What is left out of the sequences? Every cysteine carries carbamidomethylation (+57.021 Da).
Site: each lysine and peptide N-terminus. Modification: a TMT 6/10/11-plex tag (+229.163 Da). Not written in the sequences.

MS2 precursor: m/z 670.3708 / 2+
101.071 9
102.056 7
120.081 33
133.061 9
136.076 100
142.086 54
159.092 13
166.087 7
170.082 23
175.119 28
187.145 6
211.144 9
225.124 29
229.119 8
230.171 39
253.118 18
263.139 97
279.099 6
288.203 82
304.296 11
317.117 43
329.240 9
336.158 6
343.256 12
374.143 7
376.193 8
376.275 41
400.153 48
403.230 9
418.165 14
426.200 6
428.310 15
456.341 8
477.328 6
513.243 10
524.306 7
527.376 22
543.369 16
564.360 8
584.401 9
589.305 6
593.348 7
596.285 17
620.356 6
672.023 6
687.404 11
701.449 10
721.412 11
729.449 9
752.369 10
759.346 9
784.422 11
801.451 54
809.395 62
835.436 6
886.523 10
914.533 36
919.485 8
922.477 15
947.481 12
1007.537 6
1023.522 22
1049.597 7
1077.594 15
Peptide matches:
#1 VVVCNLYPF, 99%
Modifications: only the fixed ones
Bond coverage: 8 of 8
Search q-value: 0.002
From protein: Bifunctional purine biosynthesis protein ATIC (Atic, O35567)
Precursor neutral mass: 1338.727 Da
Specificity: one end was not made by the enzyme
Order taken from the database: none
Assigned peaks:
101.071 9 n/a
102.056 7 n/a
120.081 33 immonium F
133.061 9 n/a
136.076 100 immonium Y
142.086 54 n/a
159.092 13 n/a
166.087 7 y1
170.082 23 n/a
175.119 28 n/a
187.145 6 n/a
211.144 9 n/a
225.124 29 n/a
229.119 8 n/a
230.171 39 whole tag
253.118 18 n/a
263.139 97 y2
279.099 6 n/a
288.203 82 n/a
304.296 11 n/a
317.117 43 n/a
329.240 9 b1
336.158 6 n/a
343.256 12 n/a
374.143 7 n/a
376.193 8 n/a
376.275 41 n/a
400.153 48 n/a
403.230 9 n/a
418.165 14 n/a
426.200 6 y3
428.310 15 b2
456.341 8 n/a
477.328 6 n/a
513.243 10 n/a
524.306 7 n/a
527.376 22 b3
543.369 16 n/a
564.360 8 n/a
584.401 9 n/a
589.305 6 n/a
593.348 7 n/a
596.285 17 n/a
620.356 6 n/a
672.023 6 n/a
687.404 11 b4
701.449 10 n/a
721.412 11 n/a
729.449 9 n/a
752.369 10 n/a
759.346 9 n/a
784.422 11 b5-NH3
801.451 54 b5
809.395 62 n/a
835.436 6 n/a
886.523 10 n/a
914.533 36 b6
919.485 8 n/a
922.477 15 n/a
947.481 12 n/a
1007.537 6 n/a
1023.522 22 n/a
1049.597 7 a7
1077.594 15 b7

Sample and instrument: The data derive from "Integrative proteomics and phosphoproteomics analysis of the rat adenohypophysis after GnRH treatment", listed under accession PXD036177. The analysed material came from Rattus norvegicus. Digestion enzyme: trypsin. Fragmentation: HCD; instrument: Q Exactive HF.